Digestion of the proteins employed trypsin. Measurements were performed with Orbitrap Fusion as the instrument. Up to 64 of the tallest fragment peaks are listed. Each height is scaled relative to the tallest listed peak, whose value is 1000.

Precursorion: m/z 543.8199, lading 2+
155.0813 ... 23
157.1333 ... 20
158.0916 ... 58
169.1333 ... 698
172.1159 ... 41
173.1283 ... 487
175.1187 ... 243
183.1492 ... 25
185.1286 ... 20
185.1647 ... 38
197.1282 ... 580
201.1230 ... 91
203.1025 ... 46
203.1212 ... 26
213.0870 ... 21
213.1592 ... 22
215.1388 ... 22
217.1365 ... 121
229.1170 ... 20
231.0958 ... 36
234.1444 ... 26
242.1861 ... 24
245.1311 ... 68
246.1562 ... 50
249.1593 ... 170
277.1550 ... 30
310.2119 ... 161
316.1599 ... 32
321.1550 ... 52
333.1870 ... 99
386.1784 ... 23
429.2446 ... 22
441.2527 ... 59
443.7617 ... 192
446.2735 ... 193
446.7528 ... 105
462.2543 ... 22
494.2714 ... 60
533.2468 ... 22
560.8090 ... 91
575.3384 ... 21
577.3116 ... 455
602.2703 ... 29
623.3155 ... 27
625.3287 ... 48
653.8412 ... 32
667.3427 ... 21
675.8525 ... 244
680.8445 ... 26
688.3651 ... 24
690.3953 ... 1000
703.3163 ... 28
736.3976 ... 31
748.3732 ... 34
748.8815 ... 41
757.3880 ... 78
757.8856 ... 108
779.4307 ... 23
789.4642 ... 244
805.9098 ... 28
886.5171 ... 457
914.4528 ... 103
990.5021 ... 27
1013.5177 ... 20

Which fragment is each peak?
175.1187 -> y1+ | 246.1562 -> y2+ | 333.1870 -> y3+ | 446.2735 -> y4+ | 577.3116 -> y5+ | 690.3953 -> y6+ | 789.4642 -> y7+ | 886.5171 -> y8+ | 443.7617 -> y8++ | 201.1230 -> b2+ | 158.0916 -> y1-NH3+ | 316.1599 -> y3-NH3+ | 429.2446 -> y4-NH3+ | 173.1283 -> a2+ | 169.1333 -> int(PV-CO) | 185.1647 -> int(VI-CO) | 197.1282 -> int(PV) | 213.1592 -> int(VI) | 217.1365 -> int(IM-CO) | 245.1311 -> int(IM) | 310.2119 -> int(IPV) | 441.2527 -> int(PVIM)

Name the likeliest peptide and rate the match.
SIPVIMLSAR
Est. probability: 0.99

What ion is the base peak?
The signal at m/z 690.3953 is annotated y6+: the last 6 residues (IMLSAR), charge 1+.

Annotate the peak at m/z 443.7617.
Assignment for m/z 443.7617: y8++, i.e. the last 8 residues (PVIMLSAR), charge 2+.

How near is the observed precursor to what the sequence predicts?
Theoretical m/z 543.8206; mass error -1.3 ppm.